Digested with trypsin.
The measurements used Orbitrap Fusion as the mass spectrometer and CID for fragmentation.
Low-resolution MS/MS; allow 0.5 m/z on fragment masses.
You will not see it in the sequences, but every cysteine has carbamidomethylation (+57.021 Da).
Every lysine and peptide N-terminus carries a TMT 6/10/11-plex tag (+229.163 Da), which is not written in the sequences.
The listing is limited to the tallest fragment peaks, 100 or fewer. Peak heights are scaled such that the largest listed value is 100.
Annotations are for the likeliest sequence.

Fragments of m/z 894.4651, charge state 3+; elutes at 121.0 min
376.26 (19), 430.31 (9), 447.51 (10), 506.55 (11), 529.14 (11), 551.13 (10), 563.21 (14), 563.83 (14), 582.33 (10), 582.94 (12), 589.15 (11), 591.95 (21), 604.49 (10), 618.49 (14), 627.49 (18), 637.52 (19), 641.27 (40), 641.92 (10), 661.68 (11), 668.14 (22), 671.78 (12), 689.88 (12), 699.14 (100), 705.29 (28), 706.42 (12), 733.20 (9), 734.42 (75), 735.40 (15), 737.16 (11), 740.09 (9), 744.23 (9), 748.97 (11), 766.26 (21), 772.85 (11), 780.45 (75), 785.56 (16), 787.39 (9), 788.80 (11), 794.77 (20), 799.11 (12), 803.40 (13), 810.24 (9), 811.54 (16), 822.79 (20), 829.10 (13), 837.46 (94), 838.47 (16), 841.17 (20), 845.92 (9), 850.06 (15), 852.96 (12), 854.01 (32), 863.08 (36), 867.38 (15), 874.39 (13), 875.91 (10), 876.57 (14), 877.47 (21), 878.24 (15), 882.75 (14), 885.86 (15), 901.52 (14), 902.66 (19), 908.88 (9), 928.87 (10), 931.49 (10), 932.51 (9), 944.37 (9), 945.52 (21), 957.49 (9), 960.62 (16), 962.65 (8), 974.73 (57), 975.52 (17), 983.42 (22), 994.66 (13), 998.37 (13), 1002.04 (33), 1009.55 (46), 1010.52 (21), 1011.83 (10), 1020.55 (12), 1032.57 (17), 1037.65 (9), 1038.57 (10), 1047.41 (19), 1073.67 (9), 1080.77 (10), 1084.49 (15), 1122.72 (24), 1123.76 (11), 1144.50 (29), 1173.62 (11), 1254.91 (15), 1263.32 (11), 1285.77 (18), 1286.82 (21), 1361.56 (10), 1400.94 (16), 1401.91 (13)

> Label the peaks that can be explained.
y1 = 376.26, y3 = 637.52, y4 = 734.42, y6 = 1009.55, y7 = 1122.72, y8 = 1285.77, y16^2 = 1032.57, b3 = 618.49, b4 = 705.29, b6 = 901.52, b7 = 1038.57, b9^2 = 591.95, b10^2 = 641.27, b11^2 = 699.14, b12^2 = 780.45, b15^2 = 974.73, b7-H2O = 1020.55, b4 isotope = 706.42, y4 isotope = 735.40, y6 isotope = 1010.52, y7 isotope = 1123.76

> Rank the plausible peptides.
FQLSPVHSGVDYLDCPNFK
Reliability: near certain, 99%

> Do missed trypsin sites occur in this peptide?
There are none.

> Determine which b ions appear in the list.
b3, b4, b6, b7, b9, b10, b11, b12 and b15.

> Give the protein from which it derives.
Dipeptidyl peptidase 1 (PAPYR_3693, A0ABQ8UM83), residues 33 to 51.